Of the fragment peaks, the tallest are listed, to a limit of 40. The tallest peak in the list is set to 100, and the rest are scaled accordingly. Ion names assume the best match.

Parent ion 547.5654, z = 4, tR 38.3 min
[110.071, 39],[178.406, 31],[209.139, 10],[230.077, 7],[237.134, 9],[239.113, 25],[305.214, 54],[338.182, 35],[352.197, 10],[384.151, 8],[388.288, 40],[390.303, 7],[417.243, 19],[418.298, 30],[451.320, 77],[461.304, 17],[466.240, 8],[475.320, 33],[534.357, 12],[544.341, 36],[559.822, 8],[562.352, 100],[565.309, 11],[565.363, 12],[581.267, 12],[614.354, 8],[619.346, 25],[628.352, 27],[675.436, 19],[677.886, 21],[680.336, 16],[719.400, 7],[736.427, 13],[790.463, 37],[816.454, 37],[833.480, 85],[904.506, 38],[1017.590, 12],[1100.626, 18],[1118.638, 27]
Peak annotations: y1 +K[TMTpro] 451.32; y2 +N 565.36; y5 +GGG 736.43; y6 +P 833.48; y6 2+ 417.24; b1 +[TMTpro]-I 418.30; b2 +G 475.32; b3 +S 562.35; b4 +L 675.44; b5 +D 790.46; b6 +N 904.51; b7 +I 1017.59; b8 +T 1118.64; b9 2+ +H 628.35; b10 2+ +V 677.89; y5-NH3 719.40; y6-NH3 816.45; b3-H2O 544.34; b8-H2O 1100.63; b9-H2O 2+ 619.35; a1 390.30; a3 534.36; internal-HV-CO 209.14; internal-DN 230.08; internal-HV 237.13; internal-TH 239.11; internal-THV 338.18; internal-ITH 352.20; internal-NITH 466.24; immonium H 110.07; tag ion 305.21
Proposed peptide: [TMTpro]-IGSLDNITHVPGGGNK[TMTpro] - almost certain
Mods: a TMTpro tag on the N-terminus and a TMTpro tag on K16
Elemental formula: C83[13C]14H161N23[15N]4O29
Monoisotopic mass: 2186.2305 Da
Precursor error: +0.9 ppm
Cleavages seen: 13 of 15
Protein match: Microtubule-associated protein tau (MAPT, P10636)
Position in protein: 671-686
Protein's organism: Homo sapiens
Neutral mass: 2186.232 Da
Order not fixed by the main ion series: none

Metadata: Species sampled: Homo sapiens. Digestion protease: trypsin. The spectra come from Orbitrap Fusion Lumos, and fragmentation was by HCD.